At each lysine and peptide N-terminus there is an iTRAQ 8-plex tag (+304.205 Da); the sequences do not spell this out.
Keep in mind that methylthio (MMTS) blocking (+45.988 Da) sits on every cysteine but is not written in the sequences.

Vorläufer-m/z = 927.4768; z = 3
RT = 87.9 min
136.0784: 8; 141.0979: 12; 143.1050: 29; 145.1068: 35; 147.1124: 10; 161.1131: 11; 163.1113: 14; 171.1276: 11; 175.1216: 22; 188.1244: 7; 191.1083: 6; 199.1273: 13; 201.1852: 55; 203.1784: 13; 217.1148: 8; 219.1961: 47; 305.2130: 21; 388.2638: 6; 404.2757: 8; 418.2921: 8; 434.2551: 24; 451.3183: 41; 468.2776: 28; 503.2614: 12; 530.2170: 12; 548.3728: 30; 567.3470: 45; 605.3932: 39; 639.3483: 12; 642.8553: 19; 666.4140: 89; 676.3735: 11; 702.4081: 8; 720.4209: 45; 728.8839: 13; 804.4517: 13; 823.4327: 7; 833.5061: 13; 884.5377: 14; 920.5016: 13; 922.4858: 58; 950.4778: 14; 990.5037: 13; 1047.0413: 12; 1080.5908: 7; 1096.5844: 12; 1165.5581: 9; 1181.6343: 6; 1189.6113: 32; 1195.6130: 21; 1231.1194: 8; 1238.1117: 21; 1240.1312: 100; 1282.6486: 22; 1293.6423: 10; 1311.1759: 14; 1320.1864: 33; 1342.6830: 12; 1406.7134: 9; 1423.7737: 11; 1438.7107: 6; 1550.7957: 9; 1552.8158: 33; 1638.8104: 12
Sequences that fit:
1. YVVPTTDDFSNTDSTIN[Deamidated]GPK [99%]
Molecular formula: C108[13C]14H190N28[15N]2O43
Share of listed intensity explained: 31%
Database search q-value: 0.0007
Measured neutral mass: 2779.409 Da
Fragment ions:
136.0784: 8 (imm Y); 141.0979: 12 (?); 143.1050: 29 (?); 145.1068: 35 (?); 147.1124: 10 (?); 161.1131: 11 (?); 163.1113: 14 (?); 171.1276: 11 (?); 175.1216: 22 (?); 188.1244: 7 (?); 191.1083: 6 (?); 199.1273: 13 (?); 201.1852: 55 (?); 203.1784: 13 (?); 217.1148: 8 (?); 219.1961: 47 (?); 305.2130: 21 (intact tag); 388.2638: 6 (?); 404.2757: 8 (?); 418.2921: 8 (?); 434.2551: 24 (?); 451.3183: 41 (y1+); 468.2776: 28 (b1+); 503.2614: 12 (?); 530.2170: 12 (?); 548.3728: 30 (y2+); 567.3470: 45 (b2+); 605.3932: 39 (y3+); 639.3483: 12 (?); 642.8553: 19 (?); 666.4140: 89 (b3+); 676.3735: 11 (?); 702.4081: 8 (y4-H2O+); 720.4209: 45 (y4+); 728.8839: 13 (?); 804.4517: 13 (?); 823.4327: 7 (?); 833.5061: 13 (y5+); 884.5377: 14 (?); 920.5016: 13 (?); 922.4858: 58 (?); 950.4778: 14 (?); 990.5037: 13 (?); 1047.0413: 12 (?); 1080.5908: 7 (b7+); 1096.5844: 12 (?); 1165.5581: 9 (?); 1181.6343: 6 (?); 1189.6113: 32 (?); 1195.6130: 21 (b8+); 1231.1194: 8 (?); 1238.1117: 21 (?); 1240.1312: 100 (?); 1282.6486: 22 (?); 1293.6423: 10 (?); 1311.1759: 14 (?); 1320.1864: 33 (?); 1342.6830: 12 (b9+); 1406.7134: 9 (?); 1423.7737: 11 (?); 1438.7107: 6 (?); 1550.7957: 9 (?); 1552.8158: 33 (?); 1638.8104: 12 (?)

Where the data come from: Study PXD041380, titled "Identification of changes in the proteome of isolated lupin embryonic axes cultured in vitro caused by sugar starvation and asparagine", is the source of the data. The study covers Lupinus albus and Lupinus mutabilis. Sample details: material: embryonic axes; time: 96 h in vitro culture; medium: Heller medium. The peptides result from digestion with trypsin. The measurements were made on Q Exactive.